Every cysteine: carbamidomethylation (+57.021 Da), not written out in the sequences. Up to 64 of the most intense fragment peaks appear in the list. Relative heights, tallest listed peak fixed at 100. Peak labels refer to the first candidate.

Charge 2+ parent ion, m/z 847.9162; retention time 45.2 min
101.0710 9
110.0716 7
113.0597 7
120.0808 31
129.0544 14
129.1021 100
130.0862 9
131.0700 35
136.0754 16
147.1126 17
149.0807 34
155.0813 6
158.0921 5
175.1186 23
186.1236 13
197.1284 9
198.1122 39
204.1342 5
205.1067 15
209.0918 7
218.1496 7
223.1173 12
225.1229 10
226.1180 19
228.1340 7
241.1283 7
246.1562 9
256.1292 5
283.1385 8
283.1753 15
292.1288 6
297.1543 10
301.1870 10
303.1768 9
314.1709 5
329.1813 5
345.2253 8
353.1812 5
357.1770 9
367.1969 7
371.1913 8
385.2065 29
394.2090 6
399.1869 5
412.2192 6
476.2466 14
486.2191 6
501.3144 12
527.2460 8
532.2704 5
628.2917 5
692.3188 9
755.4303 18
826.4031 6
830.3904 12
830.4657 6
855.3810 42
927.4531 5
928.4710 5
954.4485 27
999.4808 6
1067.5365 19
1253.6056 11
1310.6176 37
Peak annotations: 855.3810: y(7) | 1310.6176: y(12) | 385.2065: b(3) | 954.4485: y(8) | 175.1186: y(1) | 1067.5365: y(9) | 136.0754: imm Y | 476.2466: y(4) | 1253.6056: y(11) | 246.1562: y(2) | 692.3188: y(6) | 357.1770: int(K[Glutaryl]GG) | 371.1913: b(7)++ | 367.1969: b(3)-H2O | 486.2191: int(K[Glutaryl]GGE) | 158.0921: y(1)-NH3 | 628.2917: b(6)
Call: AAK[Glutaryl]GGELVYTDTEAR
How sure: 90%
PTMs: glutarylation on K3; Chemical formula: C72H115N19O28; Theoretical neutral mass: 1693.8159 Da; Precursor error: +1.2 ppm; Backbone bonds with an ion: 9 of 14; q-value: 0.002; From protein: Plectin (Plec, Q9QXS1); Measured neutral mass: 1693.818 Da; Order not fixed by the main ion series: A1-K3, G5-E6, T10-D11, T12-E13

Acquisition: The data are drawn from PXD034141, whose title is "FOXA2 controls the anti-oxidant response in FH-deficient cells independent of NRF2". Material from Mus musculus was analysed. The sample: strain: Fh1-/- clone 1 cell line; material: cells; genotype: Fh1 knockout; time: 48 hours culture; extract: RIME immunoprecipitation, on-bead tryptic digest. Digestion was done with trypsin. Fragment spectra were generated by HCD and measured on Q Exactive HF.